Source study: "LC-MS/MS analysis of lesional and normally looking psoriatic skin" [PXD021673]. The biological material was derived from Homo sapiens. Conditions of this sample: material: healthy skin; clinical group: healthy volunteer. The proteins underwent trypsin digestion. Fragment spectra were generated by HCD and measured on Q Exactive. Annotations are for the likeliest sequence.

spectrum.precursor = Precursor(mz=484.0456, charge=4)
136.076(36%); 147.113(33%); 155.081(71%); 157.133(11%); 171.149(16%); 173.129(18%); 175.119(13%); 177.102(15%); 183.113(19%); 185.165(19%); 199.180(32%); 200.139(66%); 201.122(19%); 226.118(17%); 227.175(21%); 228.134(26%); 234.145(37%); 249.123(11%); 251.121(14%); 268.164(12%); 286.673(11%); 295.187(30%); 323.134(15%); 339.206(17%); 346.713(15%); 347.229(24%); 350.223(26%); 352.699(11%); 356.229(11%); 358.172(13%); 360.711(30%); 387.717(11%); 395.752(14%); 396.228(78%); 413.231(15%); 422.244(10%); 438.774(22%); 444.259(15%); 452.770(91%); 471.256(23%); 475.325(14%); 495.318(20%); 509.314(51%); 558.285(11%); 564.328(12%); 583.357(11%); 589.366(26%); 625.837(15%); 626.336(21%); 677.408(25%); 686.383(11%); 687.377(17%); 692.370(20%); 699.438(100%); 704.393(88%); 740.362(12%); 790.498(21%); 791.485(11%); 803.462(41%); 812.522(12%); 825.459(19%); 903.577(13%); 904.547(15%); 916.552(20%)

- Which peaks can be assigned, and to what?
  y1 +K: 147.113
y2 +S: 234.145
y3 +I: 347.229
y4 +K: 475.325
y5 +N: 589.366
y5 2+: 295.187
y6 +N[Deamidated]: 704.393
y6 2+: 352.699
y7 +V: 803.462
y8 +L: 916.552
b2 +NL: 228.134
b3 +K: 356.229
b5 +NL: 583.357
b6 2+ +H: 360.711
b7 2+ +A: 396.228
b8 2+ +L: 452.770
b9 2+ +I: 509.314
y5-NH3 2+: 286.673
y6-H2O: 686.383
b3-NH3: 339.206
b7-NH3 2+: 387.717
b8-NH3 2+: 444.259
a2: 200.139
int IS-CO: 173.129
int IS-H2O: 183.113
int LI-CO: 199.180
int IS: 201.122
int LI: 227.175
int N[Deamidated]NK: 358.172
int N[Deamidated]NKI: 471.256

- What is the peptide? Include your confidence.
  NLKNLHALILVN[Deamidated]NKISK - 98%

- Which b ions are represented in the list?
  b2, b3, b5, b6, b7, b8 and b9.

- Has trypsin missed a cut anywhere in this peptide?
  Yes; the enzyme missed 2, after K3 and K14.

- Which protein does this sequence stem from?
  Decorin (DCN, P07585), residues 103 to 119.